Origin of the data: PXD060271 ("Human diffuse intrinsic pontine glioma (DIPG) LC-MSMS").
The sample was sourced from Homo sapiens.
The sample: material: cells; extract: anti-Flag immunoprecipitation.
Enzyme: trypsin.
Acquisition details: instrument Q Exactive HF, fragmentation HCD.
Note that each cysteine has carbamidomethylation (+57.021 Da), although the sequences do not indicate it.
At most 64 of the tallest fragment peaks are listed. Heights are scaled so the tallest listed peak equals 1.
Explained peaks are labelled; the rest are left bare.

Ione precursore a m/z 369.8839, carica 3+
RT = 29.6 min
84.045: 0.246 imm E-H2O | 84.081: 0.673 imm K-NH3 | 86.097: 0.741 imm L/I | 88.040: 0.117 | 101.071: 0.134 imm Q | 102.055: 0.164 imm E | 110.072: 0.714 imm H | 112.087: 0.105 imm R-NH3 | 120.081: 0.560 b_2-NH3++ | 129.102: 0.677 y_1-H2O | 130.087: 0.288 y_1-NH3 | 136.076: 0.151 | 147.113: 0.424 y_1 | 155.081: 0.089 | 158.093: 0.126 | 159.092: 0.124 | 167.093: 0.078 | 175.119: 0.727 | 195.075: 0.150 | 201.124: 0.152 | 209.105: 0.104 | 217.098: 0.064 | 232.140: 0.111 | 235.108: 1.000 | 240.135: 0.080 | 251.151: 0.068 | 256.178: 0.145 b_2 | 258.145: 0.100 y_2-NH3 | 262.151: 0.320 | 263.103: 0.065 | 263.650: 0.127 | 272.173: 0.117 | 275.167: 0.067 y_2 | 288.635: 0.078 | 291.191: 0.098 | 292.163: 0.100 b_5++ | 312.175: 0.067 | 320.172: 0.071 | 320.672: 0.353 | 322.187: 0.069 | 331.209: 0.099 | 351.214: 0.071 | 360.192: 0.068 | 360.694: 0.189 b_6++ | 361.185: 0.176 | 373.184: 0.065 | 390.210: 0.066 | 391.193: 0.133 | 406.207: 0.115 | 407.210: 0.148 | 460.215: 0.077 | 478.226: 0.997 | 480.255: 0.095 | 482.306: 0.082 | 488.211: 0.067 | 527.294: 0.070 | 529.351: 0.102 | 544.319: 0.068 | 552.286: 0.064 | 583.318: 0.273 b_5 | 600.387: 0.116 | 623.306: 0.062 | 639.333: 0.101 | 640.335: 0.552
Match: RVPTEHLQK
ID confidence: confident, 98%
Chemical formula: C48H82N16O14
Precursor mass error: +9.2 ppm
Matched intensity: 41%
Protein: CASP8-associated protein 2 (CASP8AP2, Q9UKL3)
Protein positions: 491-499
Species: Homo sapiens
Neutral mass: 1106.630 Da